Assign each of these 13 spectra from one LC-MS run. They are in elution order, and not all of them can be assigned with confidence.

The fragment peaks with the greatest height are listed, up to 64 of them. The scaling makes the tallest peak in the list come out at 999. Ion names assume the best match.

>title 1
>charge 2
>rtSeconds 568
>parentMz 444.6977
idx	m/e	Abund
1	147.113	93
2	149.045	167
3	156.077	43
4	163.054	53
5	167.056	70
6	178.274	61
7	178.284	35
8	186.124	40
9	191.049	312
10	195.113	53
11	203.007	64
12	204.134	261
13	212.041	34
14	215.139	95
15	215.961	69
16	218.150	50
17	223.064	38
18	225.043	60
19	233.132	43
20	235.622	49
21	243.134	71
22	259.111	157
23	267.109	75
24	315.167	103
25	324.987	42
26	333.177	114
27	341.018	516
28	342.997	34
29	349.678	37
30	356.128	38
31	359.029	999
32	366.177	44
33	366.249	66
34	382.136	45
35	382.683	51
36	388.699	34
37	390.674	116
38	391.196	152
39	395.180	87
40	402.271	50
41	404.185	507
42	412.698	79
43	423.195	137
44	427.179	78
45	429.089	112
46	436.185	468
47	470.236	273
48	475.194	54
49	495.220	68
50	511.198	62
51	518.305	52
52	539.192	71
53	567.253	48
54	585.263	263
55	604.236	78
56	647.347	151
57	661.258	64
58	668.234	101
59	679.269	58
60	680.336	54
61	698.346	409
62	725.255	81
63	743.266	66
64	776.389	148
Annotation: 147.113 y1, 163.054 a1, 186.124 y2-18, 191.049 b1, 204.134 y2, 235.622 y4^2, 315.167 y3-18, 333.177 y3, 349.678 y6^2, 366.177 LDH internal, 382.136 DHE internal, 412.698 parent-64^2, 436.185 parent-17^2, 470.236 y4, 495.220 LDHE internal, 567.253 y5-18, 585.263 y5, 680.336 y6-18, 698.346 y6
Match: (carb)-M(ox)LDHEGK
Confidence: probable
Cleavages seen: 6 of 6

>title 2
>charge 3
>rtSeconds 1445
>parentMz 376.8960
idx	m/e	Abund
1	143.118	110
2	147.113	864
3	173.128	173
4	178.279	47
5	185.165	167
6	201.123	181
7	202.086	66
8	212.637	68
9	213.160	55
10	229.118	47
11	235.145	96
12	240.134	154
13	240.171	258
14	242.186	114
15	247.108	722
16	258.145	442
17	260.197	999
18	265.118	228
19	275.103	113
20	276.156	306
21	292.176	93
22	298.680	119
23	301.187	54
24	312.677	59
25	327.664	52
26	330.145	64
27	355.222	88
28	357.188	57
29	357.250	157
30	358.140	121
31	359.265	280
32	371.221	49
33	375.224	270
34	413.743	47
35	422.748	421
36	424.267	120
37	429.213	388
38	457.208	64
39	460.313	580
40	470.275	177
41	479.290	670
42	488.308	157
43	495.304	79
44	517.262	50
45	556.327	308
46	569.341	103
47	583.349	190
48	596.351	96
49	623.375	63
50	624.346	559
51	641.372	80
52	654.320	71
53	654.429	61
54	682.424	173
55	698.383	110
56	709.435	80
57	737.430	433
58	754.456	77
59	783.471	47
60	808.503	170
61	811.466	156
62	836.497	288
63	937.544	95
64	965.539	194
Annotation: 147.113 y1, 185.165 LV-28 internal, 201.123 VE-28 internal, 212.637 b3-17^2, 213.160 LV internal, 229.118 VE internal, 258.145 y2-18, 276.156 y2, 312.677 b5-17^2, 357.188 RAE internal, 371.221 parent-17^3, 375.224 y3, 413.743 y7-18^2, 422.748 y7^2, 424.267 b3-17, 470.275 LRAE internal, 479.290 y8^2, 488.308 y4, 495.304 b4-17, 624.346 b5-17, 641.372 b5, 737.430 b6-17, 754.456 b6, 836.497 b7-17, 965.539 b8-17
Match: (carb)-KLRAELVEK
Confidence: probable
Cleavages seen: 6 of 8

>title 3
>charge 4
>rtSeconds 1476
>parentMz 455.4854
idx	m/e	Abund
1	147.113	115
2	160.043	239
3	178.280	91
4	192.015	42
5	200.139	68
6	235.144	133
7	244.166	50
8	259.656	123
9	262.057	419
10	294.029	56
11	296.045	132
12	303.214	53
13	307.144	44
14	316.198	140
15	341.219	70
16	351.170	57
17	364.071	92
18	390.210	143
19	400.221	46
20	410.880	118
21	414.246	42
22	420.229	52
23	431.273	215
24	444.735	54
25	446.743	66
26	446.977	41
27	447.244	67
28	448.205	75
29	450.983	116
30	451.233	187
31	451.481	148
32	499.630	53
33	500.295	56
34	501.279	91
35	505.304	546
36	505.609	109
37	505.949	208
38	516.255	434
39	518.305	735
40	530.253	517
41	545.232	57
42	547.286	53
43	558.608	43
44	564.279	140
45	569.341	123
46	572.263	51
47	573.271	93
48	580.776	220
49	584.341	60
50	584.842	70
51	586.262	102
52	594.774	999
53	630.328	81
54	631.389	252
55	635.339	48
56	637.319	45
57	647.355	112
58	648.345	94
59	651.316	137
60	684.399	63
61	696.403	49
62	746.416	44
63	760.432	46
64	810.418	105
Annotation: 147.113 y1, 259.656 y4^2, 303.214 y2, 316.198 y5^2, 351.170 b5^2, 414.246 y3-17, 431.273 y3, 448.205 b7-17^2, 450.983 parent-18^4, 451.233 parent-17^4, 451.481 parent-17^4+i, 500.295 y4-18, 501.279 y4-17, 518.305 y4, 530.253 b8^2, 545.232 b4, 586.262 b9-17^2, 594.774 b9^2, 631.389 y5, 651.316 b10^2, 760.432 y6
Match: (carb)-ERTDRPNFELSQRK
Confidence: probable
Cleavages seen: 8 of 13; Organism: Homo sapiens

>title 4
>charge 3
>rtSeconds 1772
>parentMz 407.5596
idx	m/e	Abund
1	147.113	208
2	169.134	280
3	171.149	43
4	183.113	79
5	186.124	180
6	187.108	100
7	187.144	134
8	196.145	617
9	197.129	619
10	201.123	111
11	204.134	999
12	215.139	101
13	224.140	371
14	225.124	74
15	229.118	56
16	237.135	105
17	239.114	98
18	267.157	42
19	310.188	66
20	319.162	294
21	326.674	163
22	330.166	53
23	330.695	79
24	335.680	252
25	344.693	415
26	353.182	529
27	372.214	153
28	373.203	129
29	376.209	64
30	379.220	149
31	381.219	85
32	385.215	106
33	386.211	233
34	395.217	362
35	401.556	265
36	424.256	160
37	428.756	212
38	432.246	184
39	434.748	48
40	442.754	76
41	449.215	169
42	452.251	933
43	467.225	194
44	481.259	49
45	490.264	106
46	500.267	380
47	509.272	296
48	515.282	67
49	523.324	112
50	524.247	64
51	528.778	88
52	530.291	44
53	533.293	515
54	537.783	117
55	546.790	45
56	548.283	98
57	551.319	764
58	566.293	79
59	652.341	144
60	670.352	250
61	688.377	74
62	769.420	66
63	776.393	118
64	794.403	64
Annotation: 147.113 y1, 186.124 y2-18, 187.108 y2-17, 187.144 TL-28 internal, 197.129 TL-18 internal, 201.123 LD-28 internal, 204.134 y2, 215.139 TL internal, 224.140 b2-18, 225.124 b2-17, 229.118 LD internal, 237.135 VH internal, 239.114 HT internal, 319.162 y3, 326.674 y6-18^2, 330.166 TLD internal, 335.680 y6^2, 344.693 b6^2, 353.182 b3, 376.209 y7-18^2, 385.215 y7^2, 386.211 b7-18^2, 395.217 b7^2, 401.556 parent-18^3, 424.256 a4, 432.246 y4, 434.748 y8^2, 442.754 b8-18^2, 452.251 b4, 467.225 HTLD internal, 481.259 y9-18^2, 490.264 y9^2, 500.267 b9-18^2, 509.272 b9^2, 515.282 y5-18, 523.324 a5, 528.778 b10-18^2, 533.293 y5, 537.783 b10^2, 551.319 b5, 652.341 y6-18, 670.352 y6, 688.377 b6, 769.420 y7
Match: QLE(-h2o)VVHTLDGK
Confidence: probable
Cleavages seen: 9 of 10

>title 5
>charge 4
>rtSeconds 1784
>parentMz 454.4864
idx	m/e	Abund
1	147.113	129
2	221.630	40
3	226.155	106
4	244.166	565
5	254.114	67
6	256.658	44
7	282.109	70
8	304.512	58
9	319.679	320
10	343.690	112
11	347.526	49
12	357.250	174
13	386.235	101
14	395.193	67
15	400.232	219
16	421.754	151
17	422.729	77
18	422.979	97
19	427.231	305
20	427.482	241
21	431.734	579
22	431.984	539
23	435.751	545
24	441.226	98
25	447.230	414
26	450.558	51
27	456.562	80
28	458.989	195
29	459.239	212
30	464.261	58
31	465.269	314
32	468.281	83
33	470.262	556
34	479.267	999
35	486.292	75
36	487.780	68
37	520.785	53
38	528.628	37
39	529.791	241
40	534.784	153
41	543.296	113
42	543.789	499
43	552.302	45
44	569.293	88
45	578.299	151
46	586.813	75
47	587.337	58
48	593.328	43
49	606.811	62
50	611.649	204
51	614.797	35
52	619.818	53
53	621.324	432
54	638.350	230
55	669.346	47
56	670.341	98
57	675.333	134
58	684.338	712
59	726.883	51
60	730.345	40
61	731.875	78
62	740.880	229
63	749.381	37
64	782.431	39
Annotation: 147.113 y1, 221.630 b3^2, 226.155 y2-18, 244.166 y2, 343.690 b5^2, 357.250 y3, 400.232 b6^2, 435.751 b7^2, 468.281 y4-18, 470.262 b8^2, 486.292 y4, 534.784 b9^2, 587.337 y5, 614.797 b10^2, 669.346 b5-17, 730.345 y6-17, 782.431 b6-17
Match: ERRPFLAS(-h2o)EC(cam)TELPK
Confidence: uncertain
Runners-up: ERRPFLASE(-h2o)C(cam)TELPK (uncertain)
Same sequence; the site is what is uncertain.

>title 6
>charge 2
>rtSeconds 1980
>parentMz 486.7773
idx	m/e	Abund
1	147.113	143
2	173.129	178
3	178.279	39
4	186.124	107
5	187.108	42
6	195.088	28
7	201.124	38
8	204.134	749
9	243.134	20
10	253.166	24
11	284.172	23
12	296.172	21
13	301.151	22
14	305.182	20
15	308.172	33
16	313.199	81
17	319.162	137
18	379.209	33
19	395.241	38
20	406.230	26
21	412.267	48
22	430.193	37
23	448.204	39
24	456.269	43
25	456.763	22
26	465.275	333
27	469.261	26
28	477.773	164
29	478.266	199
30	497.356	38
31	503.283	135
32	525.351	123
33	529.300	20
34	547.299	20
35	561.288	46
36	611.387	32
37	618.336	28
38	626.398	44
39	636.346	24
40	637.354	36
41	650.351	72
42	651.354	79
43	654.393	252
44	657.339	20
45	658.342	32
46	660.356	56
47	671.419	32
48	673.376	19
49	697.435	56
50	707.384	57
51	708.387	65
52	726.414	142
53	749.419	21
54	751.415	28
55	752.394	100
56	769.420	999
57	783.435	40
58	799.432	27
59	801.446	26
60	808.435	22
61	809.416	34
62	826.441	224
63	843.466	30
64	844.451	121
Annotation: 147.113 y1, 186.124 y2-18, 187.108 y2-17, 204.134 y2, 243.134 LE internal, 296.172 b2-17, 301.151 y3-18, 313.199 b2, 319.162 y3, 395.241 b3-17, 412.267 b3, 430.193 y4-18, 448.204 y4, 477.773 parent-18^2, 478.266 parent-17^2, 497.356 a4, 525.351 b4, 561.288 y5, 626.398 a5, 654.393 b5, 660.356 y6, 751.415 b6-18, 752.394 b6-17, 769.420 b6, 799.432 y7-17, 808.435 b7-18, 809.416 b7-17, 826.441 b7
Match: (carb)-LRVLEDGK
Confidence: probable
Cleavages seen: 6 of 7

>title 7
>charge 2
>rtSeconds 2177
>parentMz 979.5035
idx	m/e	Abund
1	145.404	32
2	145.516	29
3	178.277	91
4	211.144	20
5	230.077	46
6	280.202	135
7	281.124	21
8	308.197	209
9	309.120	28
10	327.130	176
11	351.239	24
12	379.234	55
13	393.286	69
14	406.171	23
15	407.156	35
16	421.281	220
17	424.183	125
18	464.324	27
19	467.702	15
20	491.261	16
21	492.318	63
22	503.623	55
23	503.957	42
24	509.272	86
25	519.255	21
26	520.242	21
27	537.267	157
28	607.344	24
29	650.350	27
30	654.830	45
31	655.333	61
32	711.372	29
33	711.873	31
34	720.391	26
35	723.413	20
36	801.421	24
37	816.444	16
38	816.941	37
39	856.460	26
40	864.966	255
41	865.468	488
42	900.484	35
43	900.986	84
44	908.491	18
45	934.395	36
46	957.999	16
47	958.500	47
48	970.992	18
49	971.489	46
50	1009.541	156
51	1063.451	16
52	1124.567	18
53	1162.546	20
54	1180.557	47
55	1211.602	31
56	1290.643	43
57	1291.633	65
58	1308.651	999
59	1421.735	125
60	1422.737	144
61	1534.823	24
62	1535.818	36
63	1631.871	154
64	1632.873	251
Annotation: 211.144 PL internal, 230.077 b2, 308.197 PPL internal, 309.120 b3-18, 327.130 b3, 379.234 APPL internal, 406.171 b4-18, 421.281 PPLL internal, 424.183 b4, 509.272 a5, 519.255 b5-18, 537.267 b5, 650.350 b6, 654.830 y12^2, 655.333 y12^2+i, 711.372 y13^2, 711.873 y13^2+i, 723.413 y6, 816.444 y15^2, 856.460 y16-17^2, 864.966 y16^2, 865.468 y16^2+i, 900.484 y17^2, 908.491 y8, 970.992 parent-17^2, 1009.541 y9, 1124.567 y10, 1211.602 y11, 1290.643 y12-18, 1291.633 y12-17, 1308.651 y12, 1421.735 y13, 1422.737 y13+i, 1534.823 y14, 1535.818 y14+i, 1631.871 y15, 1632.873 y15+i
Match: (carb)-DAPPLLPSDTGQGYRTVK
Confidence: probable
Cleavages seen: 11 of 17

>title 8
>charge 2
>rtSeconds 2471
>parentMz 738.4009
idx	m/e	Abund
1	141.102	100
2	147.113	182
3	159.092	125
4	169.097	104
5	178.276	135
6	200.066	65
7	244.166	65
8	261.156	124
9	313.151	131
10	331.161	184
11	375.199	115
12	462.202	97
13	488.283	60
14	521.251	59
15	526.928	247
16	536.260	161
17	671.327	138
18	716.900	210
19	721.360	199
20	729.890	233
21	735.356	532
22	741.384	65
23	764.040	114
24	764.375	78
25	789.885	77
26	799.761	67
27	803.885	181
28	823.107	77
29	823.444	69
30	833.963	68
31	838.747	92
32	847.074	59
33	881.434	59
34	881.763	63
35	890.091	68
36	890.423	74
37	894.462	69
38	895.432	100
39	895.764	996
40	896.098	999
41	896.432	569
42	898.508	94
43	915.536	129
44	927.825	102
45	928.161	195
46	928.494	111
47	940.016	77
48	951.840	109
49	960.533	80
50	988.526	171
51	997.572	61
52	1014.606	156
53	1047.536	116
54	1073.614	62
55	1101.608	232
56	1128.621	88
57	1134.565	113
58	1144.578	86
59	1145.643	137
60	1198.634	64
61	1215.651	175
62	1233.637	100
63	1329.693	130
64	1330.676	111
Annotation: 147.113 y1, 200.066 b2-18, 261.156 y2, 313.151 b3-18, 331.161 b3, 375.199 y3, 462.202 b4, 488.283 y4, 729.890 parent-17^2, 898.508 y8-17, 915.536 y8, 960.533 a9, 988.526 b9, 997.572 y9-17, 1014.606 y9, 1073.614 a10, 1101.608 b10, 1128.621 y10-17, 1145.643 y10, 1198.634 b11-17, 1215.651 b11, 1329.693 b12
Match: (carb)-SSLMVARSILNNK
Confidence: probable
Cleavages seen: 7 of 12

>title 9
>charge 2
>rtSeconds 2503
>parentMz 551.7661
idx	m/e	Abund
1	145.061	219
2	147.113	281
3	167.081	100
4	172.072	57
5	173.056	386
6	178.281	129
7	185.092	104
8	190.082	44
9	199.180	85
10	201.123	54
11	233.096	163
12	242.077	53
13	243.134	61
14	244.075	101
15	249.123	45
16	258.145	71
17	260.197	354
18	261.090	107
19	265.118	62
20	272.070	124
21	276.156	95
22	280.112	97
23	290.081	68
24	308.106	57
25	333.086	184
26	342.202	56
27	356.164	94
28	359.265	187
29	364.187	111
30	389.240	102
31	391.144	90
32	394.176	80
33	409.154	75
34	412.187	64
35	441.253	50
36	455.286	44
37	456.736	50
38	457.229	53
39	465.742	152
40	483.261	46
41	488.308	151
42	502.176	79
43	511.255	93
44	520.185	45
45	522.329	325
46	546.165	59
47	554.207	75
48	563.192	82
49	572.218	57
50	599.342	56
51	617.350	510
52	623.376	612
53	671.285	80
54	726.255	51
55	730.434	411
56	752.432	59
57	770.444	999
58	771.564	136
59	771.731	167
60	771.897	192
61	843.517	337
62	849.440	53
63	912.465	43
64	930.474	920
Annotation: 145.061 a1, 147.113 y1, 173.056 b1, 249.123 FT internal, 260.197 y2, 265.118 TY internal, 280.112 C(cam)F-28 internal, 308.106 C(cam)F internal, 333.086 b2, 359.265 y3, 364.187 TYV internal, 391.144 C(cam)FT-18 internal, 394.176 FTY-18 internal, 409.154 C(cam)FT internal, 412.187 FTY internal, 456.736 y7-18^2, 457.229 y7-17^2, 465.742 y7^2, 511.255 FTYV internal, 522.329 y4, 563.192 b4-18, 572.218 C(cam)FTY internal, 623.376 y5, 726.255 b5-18, 752.432 y6-18, 770.444 y6, 912.465 y7-18, 930.474 y7
Match: (carb)-EC(cam)FTYVLK
Confidence: probable
Cleavages seen: 7 of 7

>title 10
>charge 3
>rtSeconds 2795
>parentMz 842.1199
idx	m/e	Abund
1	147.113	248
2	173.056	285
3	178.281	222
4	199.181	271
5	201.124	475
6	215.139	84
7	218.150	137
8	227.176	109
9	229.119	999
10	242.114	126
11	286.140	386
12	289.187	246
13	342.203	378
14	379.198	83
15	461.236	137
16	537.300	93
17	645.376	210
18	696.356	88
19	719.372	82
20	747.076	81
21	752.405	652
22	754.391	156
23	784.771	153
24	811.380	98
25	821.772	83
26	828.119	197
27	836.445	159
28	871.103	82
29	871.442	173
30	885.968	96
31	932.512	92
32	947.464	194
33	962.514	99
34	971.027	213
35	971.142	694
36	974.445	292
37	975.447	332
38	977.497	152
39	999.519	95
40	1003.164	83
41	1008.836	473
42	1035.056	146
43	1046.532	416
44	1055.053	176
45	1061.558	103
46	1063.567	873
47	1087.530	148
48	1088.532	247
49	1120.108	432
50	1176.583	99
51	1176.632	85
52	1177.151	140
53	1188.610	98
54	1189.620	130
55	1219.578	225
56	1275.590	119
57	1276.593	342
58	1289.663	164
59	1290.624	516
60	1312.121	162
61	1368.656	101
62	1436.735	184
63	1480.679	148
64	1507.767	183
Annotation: 147.113 y1, 173.056 b1, 286.140 b2, 747.076 y19^3, 784.771 y20^3, 836.445 parent-17^3, 885.968 y14^2, 932.512 b16^2, 962.514 y16-17^2, 971.027 y16^2, 1035.056 y17^2, 1055.053 y18-17^2, 1063.567 y18^2, 1120.108 y19^2, 1176.632 y20^2, 1189.620 b20^2
Match: (carb)-ELLGQGLLLRSLQERNQEQEK
Confidence: uncertain

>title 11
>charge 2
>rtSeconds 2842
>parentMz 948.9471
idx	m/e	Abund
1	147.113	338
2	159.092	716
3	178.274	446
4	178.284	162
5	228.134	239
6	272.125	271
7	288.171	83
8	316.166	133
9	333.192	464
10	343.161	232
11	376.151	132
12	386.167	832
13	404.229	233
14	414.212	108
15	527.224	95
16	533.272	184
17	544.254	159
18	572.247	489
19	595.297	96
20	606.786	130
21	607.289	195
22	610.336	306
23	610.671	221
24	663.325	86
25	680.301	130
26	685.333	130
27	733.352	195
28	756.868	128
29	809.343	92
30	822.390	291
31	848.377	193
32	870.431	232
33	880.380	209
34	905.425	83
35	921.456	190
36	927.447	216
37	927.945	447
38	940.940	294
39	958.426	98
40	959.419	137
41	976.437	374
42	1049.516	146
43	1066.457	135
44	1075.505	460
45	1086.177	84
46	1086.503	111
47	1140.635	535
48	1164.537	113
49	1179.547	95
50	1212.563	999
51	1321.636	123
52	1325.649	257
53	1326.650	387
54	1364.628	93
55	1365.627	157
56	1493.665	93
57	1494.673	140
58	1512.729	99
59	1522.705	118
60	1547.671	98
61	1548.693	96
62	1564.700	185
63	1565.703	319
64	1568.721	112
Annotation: 147.113 y1, 159.092 imm(W), 228.134 LN internal, 272.125 b2, 316.166 y2-17, 333.192 y2, 343.161 VQD internal, 386.167 b3, 404.229 y3, 414.212 LNW internal, 533.272 y4, 544.254 a4, 572.247 b4, 606.786 y10^2, 607.289 y10^2+i, 663.325 y11^2, 685.333 b5, 733.352 y6, 822.390 b6, 848.377 y7, 921.456 b7, 958.426 y8-18, 959.419 y8-17, 976.437 y8, 1049.516 b8, 1075.505 y9, 1164.537 b9, 1212.563 y10, 1325.649 y11, 1326.650 y11+i, 1364.628 b11, 1493.665 b12, 1494.673 b12+i, 1547.671 b13-17, 1564.700 b13, 1565.703 b13+i
Match: (carb)-DLNWIHVQDAEEAWK
Confidence: probable
Cleavages seen: 12 of 14; Organism: Homo sapiens

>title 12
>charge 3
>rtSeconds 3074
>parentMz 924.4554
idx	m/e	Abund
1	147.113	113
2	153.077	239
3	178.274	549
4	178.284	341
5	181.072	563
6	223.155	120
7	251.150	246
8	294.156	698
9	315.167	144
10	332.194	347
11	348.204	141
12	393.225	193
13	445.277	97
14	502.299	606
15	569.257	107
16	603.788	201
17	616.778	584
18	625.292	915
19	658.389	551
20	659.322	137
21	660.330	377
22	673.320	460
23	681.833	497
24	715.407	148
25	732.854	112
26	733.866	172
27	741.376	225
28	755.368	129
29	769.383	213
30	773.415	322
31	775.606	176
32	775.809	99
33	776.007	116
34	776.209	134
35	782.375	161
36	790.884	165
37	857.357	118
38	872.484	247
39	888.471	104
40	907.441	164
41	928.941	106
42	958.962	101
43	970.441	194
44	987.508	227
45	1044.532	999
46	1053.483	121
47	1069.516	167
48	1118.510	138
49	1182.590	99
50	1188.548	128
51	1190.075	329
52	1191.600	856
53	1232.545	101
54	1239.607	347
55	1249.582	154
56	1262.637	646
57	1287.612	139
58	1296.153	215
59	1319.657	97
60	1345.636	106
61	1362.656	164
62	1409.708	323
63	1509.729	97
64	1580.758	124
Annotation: 147.113 y1, 153.077 a1, 181.072 b1, 294.156 b2, 315.167 y3-17, 332.194 y3, 393.225 b3, 445.277 y4, 502.299 y5, 616.778 b11-17^2, 625.292 b11^2, 658.389 y7, 673.320 b12-17^2, 681.833 b12^2, 755.368 b13^2, 773.415 y8, 782.375 b14-17^2, 790.884 b14^2, 872.484 y9, 907.441 b8, 987.508 y10, 1044.532 y11, 1118.510 b10-17, 1190.075 y23^2, 1191.600 y12, 1232.545 b11-17, 1239.607 y24^2, 1249.582 b11, 1262.637 y13, 1296.153 y25^2, 1345.636 b12-17, 1362.656 b12, 1409.708 y14, 1509.729 b13, 1580.758 b14
Match: (carb)-HLVGGERDPMNLFAFGDVDGVGINAK
Confidence: favoured

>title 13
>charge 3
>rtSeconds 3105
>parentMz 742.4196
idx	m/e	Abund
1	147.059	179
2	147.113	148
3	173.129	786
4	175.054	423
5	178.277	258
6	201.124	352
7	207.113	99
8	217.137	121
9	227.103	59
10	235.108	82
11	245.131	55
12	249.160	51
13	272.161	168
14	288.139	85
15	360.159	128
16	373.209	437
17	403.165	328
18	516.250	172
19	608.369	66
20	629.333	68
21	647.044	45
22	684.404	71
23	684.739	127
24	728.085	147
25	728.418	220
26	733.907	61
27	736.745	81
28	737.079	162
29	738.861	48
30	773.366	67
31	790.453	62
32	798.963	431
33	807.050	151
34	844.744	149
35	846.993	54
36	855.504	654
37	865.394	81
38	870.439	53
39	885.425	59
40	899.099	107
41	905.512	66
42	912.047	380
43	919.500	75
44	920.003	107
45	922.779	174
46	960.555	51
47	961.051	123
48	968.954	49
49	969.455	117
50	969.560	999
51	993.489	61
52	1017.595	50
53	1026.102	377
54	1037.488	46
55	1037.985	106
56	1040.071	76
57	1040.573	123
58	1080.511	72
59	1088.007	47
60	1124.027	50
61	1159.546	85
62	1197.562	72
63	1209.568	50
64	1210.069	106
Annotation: 147.059 a1, 147.113 y1, 175.054 b1, 288.139 b2, 403.165 b3, 516.250 b4, 608.369 y16^3, 629.333 b5, 684.404 y18^3, 684.739 y18^3+i, 733.907 y13-17^2, 736.745 parent-17^3, 737.079 parent-17^3+i, 790.453 y14-17^2, 798.963 y14^2, 846.993 y15-17^2, 855.504 y15^2, 912.047 y16^2, 919.500 b16^2, 920.003 b16^2+i, 960.555 y17-18^2, 961.051 y17-17^2, 969.560 y17^2, 1017.595 y18-17^2, 1026.102 y18^2, 1040.071 b18^2, 1040.573 b18^2+i
Match: (carb)-MIDLIIPRGSSQLVRDIQK
Confidence: uncertain

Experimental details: Species listed for the study: Homo sapiens and Mus musculus. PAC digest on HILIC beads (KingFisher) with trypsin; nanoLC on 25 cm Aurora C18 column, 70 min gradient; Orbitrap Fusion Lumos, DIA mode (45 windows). The digestion used trypsin. The mass spectrometer used was Orbitrap Fusion Lumos, with HCD as the fragmentation method.